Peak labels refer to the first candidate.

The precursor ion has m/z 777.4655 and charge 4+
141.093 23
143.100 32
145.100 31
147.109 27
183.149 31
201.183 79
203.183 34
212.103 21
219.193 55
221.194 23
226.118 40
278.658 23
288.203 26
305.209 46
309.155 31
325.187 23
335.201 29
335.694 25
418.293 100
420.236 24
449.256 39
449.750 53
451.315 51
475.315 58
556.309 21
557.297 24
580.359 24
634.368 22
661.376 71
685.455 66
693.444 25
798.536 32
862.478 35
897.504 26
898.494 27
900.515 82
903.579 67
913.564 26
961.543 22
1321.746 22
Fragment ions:
- 305.209: intact tag
- 418.293: b1
- 451.315: y1
- 475.315: b2
- 580.359: y2
- 685.455: b4
- 693.444: y3
- 798.536: b5
- 903.579: y5
- 913.564: b6
Potential peptides:
1) (itraq8)-IGPILDNSTLQSEVK(itraq8)PILEK(itraq8) (90%)
Mods: an iTRAQ 8-plex tag on the N-terminus, an iTRAQ 8-plex tag on K15 and an iTRAQ 8-plex tag on K20; Formula: C119[13C]21H240N33[15N]3O41; Calculated monoisotopic mass: 3105.8417 Da; Mass error: -2.8 ppm; Bonds covered: 9 of 19; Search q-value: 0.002; From protein: Serine/threonine-protein phosphatase 2A 65 kDa regulatory subunit A alpha isoform (PPP2R1A, P30153); Observed mass: 3105.833 Da

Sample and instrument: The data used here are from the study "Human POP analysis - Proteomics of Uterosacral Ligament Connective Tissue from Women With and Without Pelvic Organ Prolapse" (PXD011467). Derived from Homo sapiens. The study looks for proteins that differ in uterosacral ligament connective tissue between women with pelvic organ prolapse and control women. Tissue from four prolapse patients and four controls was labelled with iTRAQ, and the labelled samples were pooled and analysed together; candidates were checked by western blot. Conditions of this sample: material: uterosacral ligament connective tissue. Enzyme: trypsin. Analysis was carried out on Q Exactive.